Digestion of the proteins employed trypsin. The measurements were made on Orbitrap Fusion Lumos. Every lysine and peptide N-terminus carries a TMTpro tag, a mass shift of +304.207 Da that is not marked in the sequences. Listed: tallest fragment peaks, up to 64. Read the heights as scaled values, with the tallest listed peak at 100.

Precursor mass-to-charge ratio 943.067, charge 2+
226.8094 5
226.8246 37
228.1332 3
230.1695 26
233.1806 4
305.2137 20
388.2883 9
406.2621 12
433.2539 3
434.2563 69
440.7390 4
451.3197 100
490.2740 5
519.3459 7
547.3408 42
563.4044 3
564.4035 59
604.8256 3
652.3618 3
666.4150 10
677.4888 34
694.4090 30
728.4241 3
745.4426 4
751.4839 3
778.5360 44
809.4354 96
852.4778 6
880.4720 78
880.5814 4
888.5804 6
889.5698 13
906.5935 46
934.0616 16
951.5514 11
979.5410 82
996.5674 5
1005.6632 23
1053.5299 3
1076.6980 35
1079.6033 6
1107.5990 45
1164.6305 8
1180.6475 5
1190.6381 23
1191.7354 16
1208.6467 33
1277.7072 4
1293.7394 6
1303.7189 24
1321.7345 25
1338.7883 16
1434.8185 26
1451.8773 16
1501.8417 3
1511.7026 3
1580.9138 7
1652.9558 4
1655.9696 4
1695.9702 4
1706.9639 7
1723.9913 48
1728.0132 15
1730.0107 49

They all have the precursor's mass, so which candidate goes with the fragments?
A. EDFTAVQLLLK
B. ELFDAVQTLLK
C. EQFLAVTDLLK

Answer: B (ELFDAVQTLLK). The b and y ions that match come to 8 for A, 20 for B and 8 for C.

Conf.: 0.99
Identified fragments: 228.1332 -> internal VQ | 305.2137 -> tag ion | 406.2621 -> a1 | 434.2563 -> b1 | 451.3197 -> y1 | 519.3459 -> a2 | 547.3408 -> b2 | 564.4035 -> y2 | 666.4150 -> a3 | 677.4888 -> y3 | 694.4090 -> b3 | 778.5360 -> y4 | 809.4354 -> b4 | 852.4778 -> a5 | 880.4720 -> b5 | 888.5804 -> y5-H2O | 889.5698 -> y5-NH3 | 906.5935 -> y5 | 934.0616 -> precursor-H2O++ | 951.5514 -> a6 | 979.5410 -> b6 | 1005.6632 -> y6 | 1076.6980 -> y7 | 1079.6033 -> a7 | 1107.5990 -> b7 | 1180.6475 -> a8 | 1190.6381 -> b8-H2O | 1191.7354 -> y8 | 1208.6467 -> b8 | 1293.7394 -> a9 | 1303.7189 -> b9-H2O | 1321.7345 -> b9 | 1338.7883 -> y9 | 1434.8185 -> b10 | 1451.8773 -> y10